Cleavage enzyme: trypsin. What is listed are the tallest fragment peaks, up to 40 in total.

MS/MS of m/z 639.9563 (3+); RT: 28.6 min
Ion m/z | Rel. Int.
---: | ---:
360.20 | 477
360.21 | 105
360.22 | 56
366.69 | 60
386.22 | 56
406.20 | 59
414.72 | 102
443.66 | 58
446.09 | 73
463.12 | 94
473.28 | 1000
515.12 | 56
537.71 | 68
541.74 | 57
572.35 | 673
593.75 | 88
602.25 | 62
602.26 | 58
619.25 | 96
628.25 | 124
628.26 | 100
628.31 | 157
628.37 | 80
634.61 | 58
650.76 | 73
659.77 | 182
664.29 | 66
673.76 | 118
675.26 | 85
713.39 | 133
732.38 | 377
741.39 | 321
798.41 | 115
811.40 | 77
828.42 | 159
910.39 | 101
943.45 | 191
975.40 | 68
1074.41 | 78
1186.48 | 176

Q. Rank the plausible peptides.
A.
  VERENLSDY(+79.97)C(+57.02)VLGQR, 99%

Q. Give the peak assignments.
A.
360.20 → y3
366.69 → y6(2+)
406.20 → b7-NH3(2+)
414.72 → b7(2+)
473.28 → y4
572.35 → y5
593.75 → b9(2+)
628.31 → b5
673.76 → b10(2+)
713.39 → a6
732.38 → y6
741.39 → b6
811.40 → b7-NH3
828.42 → b7
943.45 → b8
975.40 → y7
1186.48 → b9